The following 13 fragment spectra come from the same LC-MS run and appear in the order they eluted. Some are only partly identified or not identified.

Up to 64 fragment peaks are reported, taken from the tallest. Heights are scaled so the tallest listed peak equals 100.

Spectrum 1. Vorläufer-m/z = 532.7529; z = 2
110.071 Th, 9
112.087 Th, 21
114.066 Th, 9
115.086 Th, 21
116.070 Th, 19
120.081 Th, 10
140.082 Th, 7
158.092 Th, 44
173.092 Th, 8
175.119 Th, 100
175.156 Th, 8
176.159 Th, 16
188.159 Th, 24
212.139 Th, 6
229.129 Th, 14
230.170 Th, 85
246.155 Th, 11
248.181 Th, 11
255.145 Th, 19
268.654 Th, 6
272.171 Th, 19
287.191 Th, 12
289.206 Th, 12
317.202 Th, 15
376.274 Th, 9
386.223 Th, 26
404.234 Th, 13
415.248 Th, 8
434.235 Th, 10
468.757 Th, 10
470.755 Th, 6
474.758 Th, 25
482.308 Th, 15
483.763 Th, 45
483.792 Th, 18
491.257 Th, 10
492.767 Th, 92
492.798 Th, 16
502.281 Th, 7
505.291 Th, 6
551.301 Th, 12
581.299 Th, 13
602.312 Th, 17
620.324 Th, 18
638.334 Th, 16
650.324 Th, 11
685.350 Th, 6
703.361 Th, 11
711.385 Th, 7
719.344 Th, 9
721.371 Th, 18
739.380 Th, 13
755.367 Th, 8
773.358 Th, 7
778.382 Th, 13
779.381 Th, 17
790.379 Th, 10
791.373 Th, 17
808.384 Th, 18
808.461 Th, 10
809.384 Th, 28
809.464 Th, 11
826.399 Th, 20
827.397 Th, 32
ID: (tmt)-SFSS(ph)TAR
Conf.: 35%
Also possible: (tmt)-SFS(ph)STAR 20%; (tmt)-SFSST(ph)AR 20%; anything else 25%
Measured neutral mass: 1063.491 Da
Fragment matches for the first candidate:
175.119,y1
230.170,whole tag
483.763,precursor-98(2+)
158.092,y1-17
112.087,Imm-R-17
620.324,b4-98
721.371,b5-98
317.202,b1
229.129,y2-17
551.301,b3
289.206,a1
650.324,y6-98
246.155,y2
120.081,Imm-F

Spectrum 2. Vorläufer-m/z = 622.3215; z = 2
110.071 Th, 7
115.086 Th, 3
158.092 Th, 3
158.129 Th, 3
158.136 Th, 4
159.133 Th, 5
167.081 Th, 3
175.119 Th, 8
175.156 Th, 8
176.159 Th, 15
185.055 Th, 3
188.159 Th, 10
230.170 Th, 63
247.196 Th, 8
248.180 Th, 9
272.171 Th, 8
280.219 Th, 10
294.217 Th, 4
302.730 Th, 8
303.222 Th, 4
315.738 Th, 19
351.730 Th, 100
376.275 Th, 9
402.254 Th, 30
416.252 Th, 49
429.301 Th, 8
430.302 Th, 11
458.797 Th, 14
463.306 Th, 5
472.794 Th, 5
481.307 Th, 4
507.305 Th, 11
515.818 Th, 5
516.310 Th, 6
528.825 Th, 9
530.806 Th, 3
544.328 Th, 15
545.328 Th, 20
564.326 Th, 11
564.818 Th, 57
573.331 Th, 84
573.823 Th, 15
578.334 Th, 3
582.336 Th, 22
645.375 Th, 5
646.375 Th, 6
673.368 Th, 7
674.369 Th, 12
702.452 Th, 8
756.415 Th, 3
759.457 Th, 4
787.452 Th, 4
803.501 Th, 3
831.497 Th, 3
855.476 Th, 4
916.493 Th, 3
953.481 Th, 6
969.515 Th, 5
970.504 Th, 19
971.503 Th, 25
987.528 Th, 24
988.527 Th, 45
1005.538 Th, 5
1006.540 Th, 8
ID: no reliable match
Measured neutral mass: 1242.628 Da

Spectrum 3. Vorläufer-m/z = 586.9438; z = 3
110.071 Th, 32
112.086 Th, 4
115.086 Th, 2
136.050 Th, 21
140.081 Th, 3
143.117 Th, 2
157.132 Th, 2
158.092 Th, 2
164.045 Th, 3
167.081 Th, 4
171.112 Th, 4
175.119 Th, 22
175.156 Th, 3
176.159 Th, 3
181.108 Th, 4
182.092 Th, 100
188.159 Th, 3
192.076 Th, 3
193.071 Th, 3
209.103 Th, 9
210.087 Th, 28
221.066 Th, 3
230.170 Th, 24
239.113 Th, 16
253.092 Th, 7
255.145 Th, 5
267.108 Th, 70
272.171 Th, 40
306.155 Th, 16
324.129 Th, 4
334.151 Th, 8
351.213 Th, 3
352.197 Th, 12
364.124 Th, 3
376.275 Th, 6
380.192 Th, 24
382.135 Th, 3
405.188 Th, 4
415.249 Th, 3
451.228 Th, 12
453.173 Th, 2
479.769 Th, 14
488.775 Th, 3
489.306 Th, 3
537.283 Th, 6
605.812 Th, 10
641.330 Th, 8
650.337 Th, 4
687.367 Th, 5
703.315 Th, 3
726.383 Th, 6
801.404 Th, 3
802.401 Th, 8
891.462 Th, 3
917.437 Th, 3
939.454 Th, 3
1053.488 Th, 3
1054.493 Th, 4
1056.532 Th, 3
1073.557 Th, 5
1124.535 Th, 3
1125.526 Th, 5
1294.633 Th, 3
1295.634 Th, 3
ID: no confident match
Measured neutral mass: 1757.810 Da

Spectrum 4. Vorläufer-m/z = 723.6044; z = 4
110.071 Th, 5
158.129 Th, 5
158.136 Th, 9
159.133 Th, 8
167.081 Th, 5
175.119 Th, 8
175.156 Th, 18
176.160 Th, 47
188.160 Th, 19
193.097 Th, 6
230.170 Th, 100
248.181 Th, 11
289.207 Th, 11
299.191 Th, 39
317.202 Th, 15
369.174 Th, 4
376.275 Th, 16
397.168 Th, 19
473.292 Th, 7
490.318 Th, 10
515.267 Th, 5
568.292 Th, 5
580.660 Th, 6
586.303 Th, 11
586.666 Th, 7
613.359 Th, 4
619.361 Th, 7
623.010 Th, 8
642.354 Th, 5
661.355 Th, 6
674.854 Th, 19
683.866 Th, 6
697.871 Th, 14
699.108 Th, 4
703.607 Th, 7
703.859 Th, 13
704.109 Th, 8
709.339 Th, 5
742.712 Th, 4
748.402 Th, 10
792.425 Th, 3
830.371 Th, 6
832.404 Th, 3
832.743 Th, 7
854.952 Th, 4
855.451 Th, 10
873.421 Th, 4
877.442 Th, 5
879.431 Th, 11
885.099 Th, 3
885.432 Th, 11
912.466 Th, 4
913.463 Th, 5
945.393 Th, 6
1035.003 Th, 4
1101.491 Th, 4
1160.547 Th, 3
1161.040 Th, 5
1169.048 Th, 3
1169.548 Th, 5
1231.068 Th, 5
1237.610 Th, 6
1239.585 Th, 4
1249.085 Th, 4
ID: (tmt)-S(ph)PGDEDDK(tmt)DC(cam)K(tmt)EEENK(tmt)
Conf.: 90%
Modified residues: a TMT 6/10/11-plex tag on the N-terminus, phosphorylation on S1, a TMT 6/10/11-plex tag on K8, carbamidomethylation on C10, a TMT 6/10/11-plex tag on K11 and a TMT 6/10/11-plex tag on K16
Elemental formula: C105[13C]16H196N25[15N]4O47PS
Calculated monoisotopic mass: 2890.3715 Da
Backbone bonds with an ion: 10 of 15
Species: Homo sapiens
Measured neutral mass: 2890.388 Da
Fragment matches:
230.170,whole tag
397.168,b1
376.275,y1
697.871,y7(2+)
490.318,y2
748.402,y4
623.010,y9(3+)
832.743,y15(3+) isotope
619.361,y3
473.292,y2-17
661.355,y10(3+)
877.442,y5
568.292,b4-98
369.174,a1
742.712,y12(3+)
699.108,precursor-98(4+)
832.404,y15(3+)

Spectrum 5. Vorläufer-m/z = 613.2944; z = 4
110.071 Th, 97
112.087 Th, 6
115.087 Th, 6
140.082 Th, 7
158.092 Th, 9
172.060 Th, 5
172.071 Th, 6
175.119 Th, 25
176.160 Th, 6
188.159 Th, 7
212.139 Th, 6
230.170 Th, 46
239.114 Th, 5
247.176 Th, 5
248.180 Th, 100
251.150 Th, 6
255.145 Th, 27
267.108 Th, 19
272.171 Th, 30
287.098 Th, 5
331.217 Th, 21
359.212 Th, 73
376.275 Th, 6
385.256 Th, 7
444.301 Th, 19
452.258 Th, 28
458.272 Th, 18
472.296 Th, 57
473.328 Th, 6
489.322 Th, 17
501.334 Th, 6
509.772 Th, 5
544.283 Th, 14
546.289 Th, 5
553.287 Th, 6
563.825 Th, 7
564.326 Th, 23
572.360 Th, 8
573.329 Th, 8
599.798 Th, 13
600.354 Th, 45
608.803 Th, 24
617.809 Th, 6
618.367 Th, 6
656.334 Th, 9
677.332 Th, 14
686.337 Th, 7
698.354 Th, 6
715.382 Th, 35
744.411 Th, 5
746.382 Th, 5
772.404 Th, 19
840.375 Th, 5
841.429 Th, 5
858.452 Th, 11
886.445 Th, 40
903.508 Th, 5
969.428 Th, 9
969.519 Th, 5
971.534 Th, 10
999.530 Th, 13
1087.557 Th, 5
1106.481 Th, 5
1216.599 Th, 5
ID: no reliable match
Measured neutral mass: 2449.148 Da

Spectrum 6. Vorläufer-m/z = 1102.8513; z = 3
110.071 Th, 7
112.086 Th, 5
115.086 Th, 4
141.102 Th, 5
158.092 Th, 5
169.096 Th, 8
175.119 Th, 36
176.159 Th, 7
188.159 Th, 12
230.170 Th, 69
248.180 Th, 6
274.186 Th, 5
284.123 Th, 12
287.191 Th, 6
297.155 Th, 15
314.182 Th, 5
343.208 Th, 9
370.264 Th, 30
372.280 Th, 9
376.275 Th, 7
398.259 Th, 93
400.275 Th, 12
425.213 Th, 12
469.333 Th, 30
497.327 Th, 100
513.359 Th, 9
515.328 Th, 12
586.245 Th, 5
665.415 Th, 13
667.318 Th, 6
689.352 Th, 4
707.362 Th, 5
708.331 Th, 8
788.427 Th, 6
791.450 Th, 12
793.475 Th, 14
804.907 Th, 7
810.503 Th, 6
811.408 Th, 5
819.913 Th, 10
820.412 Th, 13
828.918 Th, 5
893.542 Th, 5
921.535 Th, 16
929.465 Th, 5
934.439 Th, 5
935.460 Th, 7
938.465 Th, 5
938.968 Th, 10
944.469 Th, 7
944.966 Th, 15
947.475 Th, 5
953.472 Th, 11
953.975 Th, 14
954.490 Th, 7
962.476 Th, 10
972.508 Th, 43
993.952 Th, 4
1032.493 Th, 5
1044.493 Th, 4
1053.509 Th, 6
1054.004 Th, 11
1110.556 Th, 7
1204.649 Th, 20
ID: none found
Measured neutral mass: 3305.532 Da

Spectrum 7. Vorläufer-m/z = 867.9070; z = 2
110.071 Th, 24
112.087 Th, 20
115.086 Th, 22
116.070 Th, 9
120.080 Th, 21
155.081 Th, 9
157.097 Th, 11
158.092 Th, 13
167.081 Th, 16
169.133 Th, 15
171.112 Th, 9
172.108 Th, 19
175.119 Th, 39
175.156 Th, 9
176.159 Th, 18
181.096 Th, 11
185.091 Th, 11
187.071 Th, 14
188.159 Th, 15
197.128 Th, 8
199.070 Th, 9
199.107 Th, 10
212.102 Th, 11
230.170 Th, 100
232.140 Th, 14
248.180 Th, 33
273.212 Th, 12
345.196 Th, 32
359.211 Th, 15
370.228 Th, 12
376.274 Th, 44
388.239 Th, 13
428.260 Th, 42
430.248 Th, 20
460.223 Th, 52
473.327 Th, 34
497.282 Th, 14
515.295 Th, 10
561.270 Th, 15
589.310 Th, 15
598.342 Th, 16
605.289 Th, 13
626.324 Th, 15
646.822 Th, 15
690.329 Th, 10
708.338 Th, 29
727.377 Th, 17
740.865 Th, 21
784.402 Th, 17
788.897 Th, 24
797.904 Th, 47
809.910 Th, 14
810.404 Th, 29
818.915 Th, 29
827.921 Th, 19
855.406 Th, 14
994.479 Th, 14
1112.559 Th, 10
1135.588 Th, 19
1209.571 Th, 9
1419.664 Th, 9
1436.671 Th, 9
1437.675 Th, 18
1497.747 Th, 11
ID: no peptide assigned
Measured neutral mass: 1733.799 Da

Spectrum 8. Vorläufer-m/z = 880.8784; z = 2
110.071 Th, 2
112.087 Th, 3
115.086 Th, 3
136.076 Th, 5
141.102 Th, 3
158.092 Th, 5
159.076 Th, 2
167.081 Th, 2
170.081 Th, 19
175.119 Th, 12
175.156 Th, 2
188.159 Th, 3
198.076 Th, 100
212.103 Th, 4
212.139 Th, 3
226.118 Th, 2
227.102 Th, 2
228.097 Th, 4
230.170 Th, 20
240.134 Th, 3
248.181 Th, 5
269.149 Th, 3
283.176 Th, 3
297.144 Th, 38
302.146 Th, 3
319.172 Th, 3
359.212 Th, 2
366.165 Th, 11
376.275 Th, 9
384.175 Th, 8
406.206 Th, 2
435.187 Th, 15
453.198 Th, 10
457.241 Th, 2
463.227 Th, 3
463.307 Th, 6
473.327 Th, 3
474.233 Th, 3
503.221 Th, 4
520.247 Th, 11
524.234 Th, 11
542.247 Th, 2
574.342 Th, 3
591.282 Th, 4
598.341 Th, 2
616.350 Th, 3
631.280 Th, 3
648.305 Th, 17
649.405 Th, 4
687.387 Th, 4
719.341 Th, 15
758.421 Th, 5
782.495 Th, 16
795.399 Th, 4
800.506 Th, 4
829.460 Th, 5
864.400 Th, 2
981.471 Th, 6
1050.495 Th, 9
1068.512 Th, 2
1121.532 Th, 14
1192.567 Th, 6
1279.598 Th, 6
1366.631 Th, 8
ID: no confident match
Measured neutral mass: 1759.742 Da

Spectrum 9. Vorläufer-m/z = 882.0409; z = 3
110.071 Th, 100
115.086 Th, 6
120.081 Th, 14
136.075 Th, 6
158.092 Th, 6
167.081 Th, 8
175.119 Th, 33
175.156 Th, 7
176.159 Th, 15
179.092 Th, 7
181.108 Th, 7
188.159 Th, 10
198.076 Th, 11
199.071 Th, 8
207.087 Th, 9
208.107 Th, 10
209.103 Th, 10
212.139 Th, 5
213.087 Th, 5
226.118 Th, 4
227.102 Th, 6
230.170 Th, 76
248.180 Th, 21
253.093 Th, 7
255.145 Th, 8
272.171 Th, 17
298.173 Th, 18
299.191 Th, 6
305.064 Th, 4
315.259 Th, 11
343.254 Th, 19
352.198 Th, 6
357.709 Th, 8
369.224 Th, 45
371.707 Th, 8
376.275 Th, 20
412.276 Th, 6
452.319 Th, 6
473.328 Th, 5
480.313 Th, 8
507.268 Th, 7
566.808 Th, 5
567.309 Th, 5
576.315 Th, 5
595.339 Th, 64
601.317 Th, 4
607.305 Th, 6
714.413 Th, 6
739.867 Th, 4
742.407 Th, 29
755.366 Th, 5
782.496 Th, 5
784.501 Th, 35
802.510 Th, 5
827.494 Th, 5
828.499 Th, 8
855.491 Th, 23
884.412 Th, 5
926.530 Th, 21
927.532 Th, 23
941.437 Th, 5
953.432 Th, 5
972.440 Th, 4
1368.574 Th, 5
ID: (tmt)-LHDFLAHS(ph)SEESEETSS(ph)PPR
Conf.: 50%
Also possible: (tmt)-LHDFLAHSSEES(ph)EETSS(ph)PPR 10%; (tmt)-LHDFLAHS(ph)SEESEET(ph)SSPPR 10%; (tmt)-LHDFLAHS(ph)SEESEETS(ph)SPPR 10%; anything else 20%
Measured neutral mass: 2643.101 Da
Fragment matches for the first candidate:
110.071,Imm-H
230.170,whole tag
595.339,b3
369.224,y3
175.119,y1
742.407,b4
927.532,b6 isotope
855.491,b5
926.530,b6
343.254,b1
298.173,b3(2+)
272.171,y2
120.081,Imm-F
315.259,a1
209.103,int(AH)
480.313,b2
371.707,b4(2+)
255.145,y2-17
181.108,int(AH-28)
253.093,int(HD)
352.198,y3-17
452.319,a2
714.413,a4
158.092,y1-17
884.412,y8-98
827.494,a5
567.309,b8-98(2+) isotope
755.366,y7-98
566.808,b8-98(2+)
305.064,int(HS(ph))

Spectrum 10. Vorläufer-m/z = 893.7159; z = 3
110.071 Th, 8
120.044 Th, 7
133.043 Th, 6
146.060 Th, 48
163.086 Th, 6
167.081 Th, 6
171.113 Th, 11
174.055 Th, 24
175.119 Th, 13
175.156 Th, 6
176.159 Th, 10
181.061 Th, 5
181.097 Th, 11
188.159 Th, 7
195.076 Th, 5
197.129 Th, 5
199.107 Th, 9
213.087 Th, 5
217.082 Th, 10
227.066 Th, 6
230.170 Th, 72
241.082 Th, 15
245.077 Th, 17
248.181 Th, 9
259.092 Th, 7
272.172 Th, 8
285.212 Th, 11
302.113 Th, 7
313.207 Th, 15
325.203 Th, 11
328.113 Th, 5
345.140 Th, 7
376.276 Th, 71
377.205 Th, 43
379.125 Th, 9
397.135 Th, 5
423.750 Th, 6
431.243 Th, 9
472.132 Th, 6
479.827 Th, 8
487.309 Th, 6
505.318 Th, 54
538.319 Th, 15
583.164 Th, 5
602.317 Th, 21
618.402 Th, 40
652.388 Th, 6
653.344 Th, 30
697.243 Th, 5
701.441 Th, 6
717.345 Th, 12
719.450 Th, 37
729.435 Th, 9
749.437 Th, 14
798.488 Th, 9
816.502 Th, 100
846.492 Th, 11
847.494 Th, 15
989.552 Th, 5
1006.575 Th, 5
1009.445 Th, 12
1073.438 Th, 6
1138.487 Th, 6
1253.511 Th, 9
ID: no confident match
Measured neutral mass: 2678.126 Da

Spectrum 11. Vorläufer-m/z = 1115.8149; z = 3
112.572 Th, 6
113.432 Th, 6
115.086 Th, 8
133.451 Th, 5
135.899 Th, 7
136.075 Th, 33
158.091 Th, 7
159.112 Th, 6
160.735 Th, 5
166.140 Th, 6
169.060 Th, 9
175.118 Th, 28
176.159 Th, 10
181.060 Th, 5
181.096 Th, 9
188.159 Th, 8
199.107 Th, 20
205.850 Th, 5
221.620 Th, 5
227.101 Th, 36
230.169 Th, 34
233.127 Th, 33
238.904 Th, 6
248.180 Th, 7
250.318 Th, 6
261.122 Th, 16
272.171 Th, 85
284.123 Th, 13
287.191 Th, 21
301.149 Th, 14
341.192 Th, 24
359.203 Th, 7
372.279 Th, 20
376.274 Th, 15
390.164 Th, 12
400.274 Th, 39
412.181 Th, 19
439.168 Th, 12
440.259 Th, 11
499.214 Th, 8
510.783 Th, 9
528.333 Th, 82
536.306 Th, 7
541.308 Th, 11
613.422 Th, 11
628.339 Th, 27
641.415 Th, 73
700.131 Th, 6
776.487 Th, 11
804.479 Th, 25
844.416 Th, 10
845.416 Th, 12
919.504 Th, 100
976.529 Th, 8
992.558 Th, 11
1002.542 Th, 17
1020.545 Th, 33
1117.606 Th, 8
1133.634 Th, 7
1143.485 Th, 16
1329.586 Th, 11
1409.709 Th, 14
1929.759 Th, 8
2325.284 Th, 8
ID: (tmt)-GIQLYDTPYEPEGQSVDS(ph)DSESTVS(ph)PR
Conf.: 85%
Also possible: (tmt)-GIQLYDTPYEPEGQS(ph)VDSDSESTVS(ph)PR 10%
Modified residues: a TMT 6/10/11-plex tag on the N-terminus, phosphorylation on S18 and phosphorylation on S25
Elemental formula: C133[13C]4H212N33[15N]O59P2
Calculated monoisotopic mass: 3344.4214 Da
Backbone bonds with an ion: 12 of 26
Species: Homo sapiens
Measured neutral mass: 3344.423 Da
Fragment matches for the first candidate:
919.504,b6
272.171,y2
528.333,b3
641.415,b4
400.274,b2
227.101,int(EP)
230.169,whole tag
233.127,int(PY-28)
136.075,Imm-Y
1020.545,b7
175.118,y1
628.339,y6-98
804.479,b5
341.192,y3-98
287.191,b1
372.279,a2
199.107,int(TP)
412.181,int(PEGQ)
1002.542,b7-18
261.122,int(PY)
1409.709,b10
284.123,int(PEG)
390.164,int(PYE)
439.168,y3
613.422,a4
541.308,y5-98
776.487,a5
992.558,a7
440.259,y4-98
844.416,y8-98
181.096,int(TP-18)
499.214,int(PEGQS)
1117.606,b8
158.091,y1-17

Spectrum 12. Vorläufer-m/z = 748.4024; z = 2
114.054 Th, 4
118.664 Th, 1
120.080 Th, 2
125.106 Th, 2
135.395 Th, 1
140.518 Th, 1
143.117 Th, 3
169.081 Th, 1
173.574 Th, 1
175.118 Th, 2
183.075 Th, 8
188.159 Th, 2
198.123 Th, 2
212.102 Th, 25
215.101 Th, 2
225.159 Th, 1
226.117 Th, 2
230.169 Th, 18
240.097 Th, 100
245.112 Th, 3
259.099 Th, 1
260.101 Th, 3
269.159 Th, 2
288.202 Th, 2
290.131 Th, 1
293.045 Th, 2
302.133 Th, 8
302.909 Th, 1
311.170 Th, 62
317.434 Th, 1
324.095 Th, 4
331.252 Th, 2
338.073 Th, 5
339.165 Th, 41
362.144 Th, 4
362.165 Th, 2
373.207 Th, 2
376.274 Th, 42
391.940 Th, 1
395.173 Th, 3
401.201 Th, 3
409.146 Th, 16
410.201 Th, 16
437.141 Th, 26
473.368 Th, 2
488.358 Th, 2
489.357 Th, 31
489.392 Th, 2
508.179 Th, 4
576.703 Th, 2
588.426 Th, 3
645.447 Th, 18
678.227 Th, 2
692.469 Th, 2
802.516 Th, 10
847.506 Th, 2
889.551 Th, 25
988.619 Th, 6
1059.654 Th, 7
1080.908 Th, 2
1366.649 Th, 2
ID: no confident match
Measured neutral mass: 1494.790 Da

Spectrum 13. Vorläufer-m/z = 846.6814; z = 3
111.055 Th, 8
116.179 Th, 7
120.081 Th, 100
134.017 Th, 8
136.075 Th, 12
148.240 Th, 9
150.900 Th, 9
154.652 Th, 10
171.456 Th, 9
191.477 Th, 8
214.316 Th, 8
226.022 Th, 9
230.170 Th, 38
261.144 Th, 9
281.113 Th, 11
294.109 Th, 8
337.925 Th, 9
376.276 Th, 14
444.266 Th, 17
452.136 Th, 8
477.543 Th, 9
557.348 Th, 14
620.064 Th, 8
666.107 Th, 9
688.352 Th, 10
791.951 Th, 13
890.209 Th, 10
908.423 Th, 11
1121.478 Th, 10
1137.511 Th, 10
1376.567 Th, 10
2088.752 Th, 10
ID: unknown
Measured neutral mass: 2537.022 Da

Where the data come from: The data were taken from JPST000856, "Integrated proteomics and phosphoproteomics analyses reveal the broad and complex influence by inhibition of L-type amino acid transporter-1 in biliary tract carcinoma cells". Material from Homo sapiens was analysed. Experimental condition: strain: KKU-213; material: biliary tract cancer cells; extract: IMAC phosphopeptide enrichment. The protease used was trypsin. Measured on Q Exactive.